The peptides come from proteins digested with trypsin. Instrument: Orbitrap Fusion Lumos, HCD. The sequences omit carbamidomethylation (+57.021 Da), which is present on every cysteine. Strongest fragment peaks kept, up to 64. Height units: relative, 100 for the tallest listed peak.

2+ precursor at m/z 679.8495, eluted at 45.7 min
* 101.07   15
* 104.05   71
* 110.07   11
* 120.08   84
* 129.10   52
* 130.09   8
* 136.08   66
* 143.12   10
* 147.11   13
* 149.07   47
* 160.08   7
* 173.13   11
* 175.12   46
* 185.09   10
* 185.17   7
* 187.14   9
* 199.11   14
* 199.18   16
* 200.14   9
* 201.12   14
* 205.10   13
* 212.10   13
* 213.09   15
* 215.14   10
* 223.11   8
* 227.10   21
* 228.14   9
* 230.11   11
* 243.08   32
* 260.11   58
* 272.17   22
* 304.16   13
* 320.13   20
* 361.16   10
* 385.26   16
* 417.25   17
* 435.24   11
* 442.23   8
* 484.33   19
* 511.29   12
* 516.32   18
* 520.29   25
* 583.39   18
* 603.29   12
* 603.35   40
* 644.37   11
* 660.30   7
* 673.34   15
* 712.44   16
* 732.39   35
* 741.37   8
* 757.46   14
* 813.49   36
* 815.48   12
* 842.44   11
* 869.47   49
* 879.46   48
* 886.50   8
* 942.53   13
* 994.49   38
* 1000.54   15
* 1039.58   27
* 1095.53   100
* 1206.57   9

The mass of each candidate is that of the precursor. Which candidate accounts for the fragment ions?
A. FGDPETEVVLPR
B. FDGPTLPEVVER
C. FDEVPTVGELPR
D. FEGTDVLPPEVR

FGDPETEVVLPR, candidate A. Counting the matched b and y ions gives 12 for A, 6 for B, 3 for C and 1 for D.

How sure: near certain, 99%
What each peak is: 120.08 [imm F], 175.12 [y1+], 205.10 [b2+], 272.17 [y2+], 320.13 [b3+], 385.26 [y3+], 484.33 [y4+], 511.29 [y9-H2O++], 520.29 [y9++], 583.39 [y5+], 712.44 [y6+], 813.49 [y7+], 942.53 [y8+], 1039.58 [y9+]